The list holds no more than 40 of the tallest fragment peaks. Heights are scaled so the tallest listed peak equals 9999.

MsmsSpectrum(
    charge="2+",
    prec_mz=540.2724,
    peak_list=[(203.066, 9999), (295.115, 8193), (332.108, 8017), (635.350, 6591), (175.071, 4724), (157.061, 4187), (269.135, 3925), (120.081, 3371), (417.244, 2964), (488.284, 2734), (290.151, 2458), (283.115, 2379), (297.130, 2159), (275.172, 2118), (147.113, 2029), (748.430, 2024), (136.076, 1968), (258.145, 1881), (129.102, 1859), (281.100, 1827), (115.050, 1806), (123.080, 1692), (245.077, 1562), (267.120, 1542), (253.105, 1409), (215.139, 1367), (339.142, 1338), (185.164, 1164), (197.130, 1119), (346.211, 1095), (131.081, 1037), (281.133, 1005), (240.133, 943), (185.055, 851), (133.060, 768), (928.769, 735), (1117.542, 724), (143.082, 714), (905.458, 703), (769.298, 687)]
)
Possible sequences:
1. SDEIFAAAQK - 0.99
Modifications: none
Explained intensity: 56%
Backbone bonds with an ion: 8 of 9
Observed mass: 1078.530 Da
Residues the ladder does not order: S1-D2
Fragment annotation:
120.081	Imm-F
129.102	y1-H2O
143.082	internal-AA
147.113	y1
175.071	a2
185.055	b2-H2O
203.066	b2
245.077	internal-DE
258.145	y2-NH3
275.172	y2
290.151	internal-FAA
332.108	b3
346.211	y3
417.244	y4
488.284	y5
635.350	y6
748.430	y7

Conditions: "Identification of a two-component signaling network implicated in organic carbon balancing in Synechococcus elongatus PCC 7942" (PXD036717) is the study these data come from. Sample organism: Synechococcus elongatus PCC 7942 = FACHB-805. The sample: strain: PCC 7942; material: cells; genotype: sucrose export strain (CscB-SPS); extract: streptavidin-enriched biotinylated proteins; comparison: ManS-APEX2 bait versus parent strain without fusion. The proteins had been digested by trypsin. Instrument = Q Exactive. The software merged each recognised isotope cluster into one peak at charge 1.